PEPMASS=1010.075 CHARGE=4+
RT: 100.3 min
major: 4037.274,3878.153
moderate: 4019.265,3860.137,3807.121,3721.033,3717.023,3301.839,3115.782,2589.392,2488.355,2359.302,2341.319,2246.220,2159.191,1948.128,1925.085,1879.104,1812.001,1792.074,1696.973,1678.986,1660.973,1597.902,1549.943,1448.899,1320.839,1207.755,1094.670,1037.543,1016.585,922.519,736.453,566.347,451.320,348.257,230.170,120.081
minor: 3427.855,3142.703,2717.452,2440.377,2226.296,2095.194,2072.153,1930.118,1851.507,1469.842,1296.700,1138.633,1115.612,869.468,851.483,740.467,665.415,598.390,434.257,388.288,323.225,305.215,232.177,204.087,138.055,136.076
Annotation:
120.081	imm. F
305.215	whole tag
434.257	b(1)
451.320	y(1)
566.347	y(2)
665.415	y(3)
736.453	y(4)
851.483	y(5)
922.519	y(6)
1037.543	y(7)
1094.670	b(4)
1207.755	b(5)
1320.839	b(6)
1448.899	b(7)
1469.842	y(8)
1549.943	b(8)
1597.902	y(9)
1660.973	b(9)-H2O
1678.986	b(9)
1696.973	y(10)
1792.074	b(10)
1812.001	y(11)
1879.104	b(11)
1925.085	y(12)
1948.128	b(12)-H2O
2072.153	y(13)
2095.194	b(13)-H2O
2159.191	y(14)
2226.296	b(14)
2246.220	y(15)
2341.319	b(15)
2359.302	y(16)
2440.377	b(16)
2488.355	y(17)
2589.392	y(18)
2717.452	y(19)
3115.782	b(19)
3301.839	b(21)
4037.274	precursor
Rank 1: (tmtpro)-ELK(tmtpro)DLLQTELSSFLDVQK(tmtpro)DADAVDK(tmtpro)
ID confidence: 99%
Alternatives: -
Elemental formula: C155[13C]28H302N34[15N]8O57
Calculated monoisotopic mass: 4036.2726 Da
Share of listed intensity explained: 63%
Bond coverage: 22 of 24
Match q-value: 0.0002
Protein: Protein S100-A1 (S100a1, P35467)
Protein positions: 33-57
Protein's organism: Rattus norvegicus
Order taken from the database: L2-D4

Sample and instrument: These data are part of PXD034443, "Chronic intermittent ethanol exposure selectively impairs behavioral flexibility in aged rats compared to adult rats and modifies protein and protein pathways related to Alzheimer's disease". Organism: Rattus norvegicus. Experimental condition: material: hippocampus; time: aged (70 weeks old at start); tmt mix: ethanol gavage and water gavage rats; fraction: 10. Digestion enzyme: trypsin. Instrument of acquisition: Q Exactive HF.